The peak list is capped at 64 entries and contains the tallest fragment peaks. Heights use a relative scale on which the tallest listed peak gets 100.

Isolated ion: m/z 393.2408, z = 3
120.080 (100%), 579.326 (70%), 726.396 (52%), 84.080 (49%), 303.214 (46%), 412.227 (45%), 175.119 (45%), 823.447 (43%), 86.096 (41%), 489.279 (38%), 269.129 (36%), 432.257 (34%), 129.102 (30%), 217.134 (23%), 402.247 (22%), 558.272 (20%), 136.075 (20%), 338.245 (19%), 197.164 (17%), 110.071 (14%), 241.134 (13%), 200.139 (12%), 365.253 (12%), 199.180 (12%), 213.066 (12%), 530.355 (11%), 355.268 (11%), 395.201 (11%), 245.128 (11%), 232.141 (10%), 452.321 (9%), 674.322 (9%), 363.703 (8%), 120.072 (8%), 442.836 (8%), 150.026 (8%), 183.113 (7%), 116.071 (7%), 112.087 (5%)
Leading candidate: KLLPFFEKR, 0.99
Modifications: none
Formula: C58H92N14O12
Calculated monoisotopic mass: 1176.7019 Da
Error: -1.1 ppm
Explained intensity: 64%
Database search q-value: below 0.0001
Protein match: Ribosomal protein RPS6 (TGRH88_009220, A0A7J6KCE7)
Residues: 81-89
Organism: Toxoplasma gondii
Neutral mass: 1176.701 Da
Residues the ladder does not order: K1-L3
What each peak is:
  84.080 imm(K-NH3)
  86.096 imm(L/I)
  112.087 imm(R-NH3)
  120.080 imm(F)
  175.119 y1
  217.134 internal PF-CO
  245.128 internal PF
  303.214 y2
  338.245 b3-NH3
  355.268 b3
  363.703 y5++
  412.227 y6++
  432.257 y3
  452.321 b4
  579.326 y4
  726.396 y5
  823.447 y6

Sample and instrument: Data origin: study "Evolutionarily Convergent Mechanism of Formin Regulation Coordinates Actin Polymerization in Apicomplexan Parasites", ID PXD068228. Sampled organism(s): Toxoplasma gondii ME49. Experimental condition: strain: ME49; extract: in-gel tryptic digest. The enzyme used for digestion was trypsin. Acquisition instrument: Orbitrap Eclipse.